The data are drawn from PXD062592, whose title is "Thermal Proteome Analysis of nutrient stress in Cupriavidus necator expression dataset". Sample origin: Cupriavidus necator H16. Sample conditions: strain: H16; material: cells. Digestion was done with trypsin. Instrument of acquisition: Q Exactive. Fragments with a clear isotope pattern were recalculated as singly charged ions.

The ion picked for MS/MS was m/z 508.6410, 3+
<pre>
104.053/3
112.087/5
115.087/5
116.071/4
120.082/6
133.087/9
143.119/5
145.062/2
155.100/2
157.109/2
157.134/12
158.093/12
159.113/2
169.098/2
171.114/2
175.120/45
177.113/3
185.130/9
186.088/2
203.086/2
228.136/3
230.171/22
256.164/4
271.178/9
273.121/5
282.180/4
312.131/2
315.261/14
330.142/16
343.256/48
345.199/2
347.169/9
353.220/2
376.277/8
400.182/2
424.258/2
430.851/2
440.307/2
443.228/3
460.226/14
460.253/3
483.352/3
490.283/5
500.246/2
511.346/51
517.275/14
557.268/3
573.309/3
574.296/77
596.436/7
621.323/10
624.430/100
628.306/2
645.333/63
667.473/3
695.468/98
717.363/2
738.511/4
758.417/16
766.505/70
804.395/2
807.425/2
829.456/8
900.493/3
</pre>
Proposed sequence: [TMT6plex]-IPALAALAGGIGDR
Match confidence: 99%
Precursor error: -1.5 ppm
Explained intensity: 88%
Backbone bonds with an ion: 12 of 13
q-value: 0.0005
Source protein: Carbon monoxide dehydrogenase homolog, medium chain (coxM1, Q0KEI4)
Location: 88-101
Protein's organism: Cupriavidus necator
Precursor neutral mass: 1522.901 Da
Order not shown by the fragments: G12-D13
Peak assignments: 112.087 is R-NH3 immonium, 143.119 is GI-CO internal, 157.109 is y1-H2O, 157.134 is AL-CO internal, 158.093 is y1-NH3, 169.098 is PA internal, 171.114 is GI internal, 175.120 is y1, 185.130 is AL internal, 186.088 is AGG internal, 228.136 is GGI internal, 230.171 is cleaved tag, 273.121 is y2-NH3, 282.180 is PAL internal, 315.261 is a1, 330.142 is y3-NH3, 343.256 is b1, 347.169 is y3, 353.220 is PALA internal, 424.258 is PALAA internal, 440.307 is b2, 443.228 is y4-NH3, 460.253 is y4, 483.352 is a3, 500.246 is y5-NH3, 511.346 is b3, 517.275 is y5, 557.268 is y6-NH3, 574.296 is y6, 596.436 is a4, 624.430 is b4, 628.306 is y7-NH3, 645.333 is y7, 667.473 is a5, 695.468 is b5, 738.511 is a6, 758.417 is y8, 766.505 is b6, 829.456 is y9, 900.493 is y10